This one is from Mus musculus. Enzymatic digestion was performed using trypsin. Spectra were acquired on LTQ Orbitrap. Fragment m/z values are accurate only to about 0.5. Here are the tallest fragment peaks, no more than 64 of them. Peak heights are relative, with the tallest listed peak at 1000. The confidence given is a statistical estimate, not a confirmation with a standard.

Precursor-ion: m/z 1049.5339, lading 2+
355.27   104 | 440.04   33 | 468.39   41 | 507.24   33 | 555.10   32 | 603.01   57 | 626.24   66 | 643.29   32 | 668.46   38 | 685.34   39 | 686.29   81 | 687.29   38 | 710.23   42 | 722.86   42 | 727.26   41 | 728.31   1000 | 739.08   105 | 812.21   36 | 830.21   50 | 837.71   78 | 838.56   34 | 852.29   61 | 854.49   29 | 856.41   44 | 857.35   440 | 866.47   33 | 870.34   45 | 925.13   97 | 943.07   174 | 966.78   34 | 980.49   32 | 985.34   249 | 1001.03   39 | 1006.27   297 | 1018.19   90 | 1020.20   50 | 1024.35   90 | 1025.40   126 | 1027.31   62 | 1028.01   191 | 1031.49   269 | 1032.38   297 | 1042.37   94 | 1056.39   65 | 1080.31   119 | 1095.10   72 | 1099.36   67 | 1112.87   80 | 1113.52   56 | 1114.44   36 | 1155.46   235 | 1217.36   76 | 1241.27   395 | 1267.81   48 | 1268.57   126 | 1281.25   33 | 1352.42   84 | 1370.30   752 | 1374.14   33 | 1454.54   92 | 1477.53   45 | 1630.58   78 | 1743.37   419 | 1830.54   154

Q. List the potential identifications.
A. DASVAEAWLLGQEPYLSSR(+6.02)
Posterior probability: 99%
Next best: n/a

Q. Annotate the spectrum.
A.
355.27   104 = y3 | 440.04   33 = n/a | 468.39   41 = y4 | 507.24   33 = n/a | 555.10   32 = b6-H2O | 603.01   57 = n/a | 626.24   66 = n/a | 643.29   32 = n/a | 668.46   38 = n/a | 685.34   39 = n/a | 686.29   81 = n/a | 687.29   38 = n/a | 710.23   42 = y6-H2O | 722.86   42 = n/a | 727.26   41 = n/a | 728.31   1000 = y6 | 739.08   105 = n/a | 812.21   36 = b8-H2O | 830.21   50 = b8 | 837.71   78 = n/a | 838.56   34 = n/a | 852.29   61 = n/a | 854.49   29 = n/a | 856.41   44 = n/a | 857.35   440 = y7 | 866.47   33 = n/a | 870.34   45 = n/a | 925.13   97 = b9-H2O | 943.07   174 = b9 | 966.78   34 = n/a | 980.49   32 = n/a | 985.34   249 = y8 | 1001.03   39 = n/a | 1006.27   297 = n/a | 1018.19   90 = n/a | 1020.20   50 = n/a | 1024.35   90 = y9-H2O | 1025.40   126 = y9-NH3 | 1027.31   62 = n/a | 1028.01   191 = n/a | 1031.49   269 = n/a | 1032.38   297 = n/a | 1042.37   94 = y9 | 1056.39   65 = b10 | 1080.31   119 = n/a | 1095.10   72 = n/a | 1099.36   67 = n/a | 1112.87   80 = n/a | 1113.52   56 = b11 | 1114.44   36 = b11 M+1 | 1155.46   235 = y10 | 1217.36   76 = n/a | 1241.27   395 = b12 | 1267.81   48 = n/a | 1268.57   126 = y11 | 1281.25   33 = n/a | 1352.42   84 = b13-H2O | 1370.30   752 = b13 | 1374.14   33 = n/a | 1454.54   92 = y12 | 1477.53   45 = n/a | 1630.58   78 = b15 | 1743.37   419 = b16 | 1830.54   154 = b17

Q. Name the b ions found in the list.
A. b8, b9, b10, b11, b12, b13, b15, b16 and b17.

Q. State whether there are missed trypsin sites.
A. The peptide contains none.